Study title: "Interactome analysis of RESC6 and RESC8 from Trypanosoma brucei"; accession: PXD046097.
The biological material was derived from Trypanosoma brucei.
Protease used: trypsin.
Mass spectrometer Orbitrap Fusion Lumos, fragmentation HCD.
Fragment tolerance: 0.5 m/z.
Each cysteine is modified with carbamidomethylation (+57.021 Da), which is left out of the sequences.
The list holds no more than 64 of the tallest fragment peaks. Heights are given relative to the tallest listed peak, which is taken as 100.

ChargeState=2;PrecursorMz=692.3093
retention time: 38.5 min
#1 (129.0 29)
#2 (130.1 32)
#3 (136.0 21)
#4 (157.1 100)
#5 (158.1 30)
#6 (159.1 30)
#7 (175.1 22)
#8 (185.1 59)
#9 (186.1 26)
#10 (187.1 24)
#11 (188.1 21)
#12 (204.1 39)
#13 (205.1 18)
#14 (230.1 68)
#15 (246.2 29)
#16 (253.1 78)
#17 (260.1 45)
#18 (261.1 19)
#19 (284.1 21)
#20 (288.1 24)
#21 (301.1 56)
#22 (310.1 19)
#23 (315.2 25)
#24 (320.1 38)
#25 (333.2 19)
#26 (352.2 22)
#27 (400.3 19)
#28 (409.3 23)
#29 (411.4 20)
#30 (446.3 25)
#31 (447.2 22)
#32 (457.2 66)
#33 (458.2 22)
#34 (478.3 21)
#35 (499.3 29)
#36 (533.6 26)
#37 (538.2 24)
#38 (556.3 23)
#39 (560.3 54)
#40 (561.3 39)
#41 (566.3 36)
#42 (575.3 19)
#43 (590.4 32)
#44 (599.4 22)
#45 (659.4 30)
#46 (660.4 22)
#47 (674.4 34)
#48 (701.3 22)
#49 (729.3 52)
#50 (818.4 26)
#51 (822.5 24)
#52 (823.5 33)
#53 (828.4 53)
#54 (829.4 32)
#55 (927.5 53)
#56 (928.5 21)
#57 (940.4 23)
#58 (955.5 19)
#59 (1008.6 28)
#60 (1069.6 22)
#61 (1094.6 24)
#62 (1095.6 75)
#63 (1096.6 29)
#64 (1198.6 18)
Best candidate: DNAQHYVVHDW
Confidence: 99%
PTMs: none
Bonds covered: 9 of 10
Peak assignments:
| m/z | ion |
|---|---|
| 136.0 | Y immonium |
| 159.1 | W immonium |
| 230.1 | b2 |
| 284.1 | b3-NH3 |
| 301.1 | b3 |
| 320.1 | y2 |
| 457.2 | y3 |
| 458.2 | y3 isotope |
| 478.3 | y7²⁺ |
| 538.2 | y4-H2O or a5 |
| 556.3 | y4 |
| 566.3 | b5 |
| 590.4 | b10²⁺ |
| 701.3 | a6 |
| 729.3 | b6 |
| 818.4 | y6 |
| 828.4 | b7 |
| 829.4 | b7 isotope |
| 927.5 | b8 |
| 928.5 | b8 isotope |
| 955.5 | y7 |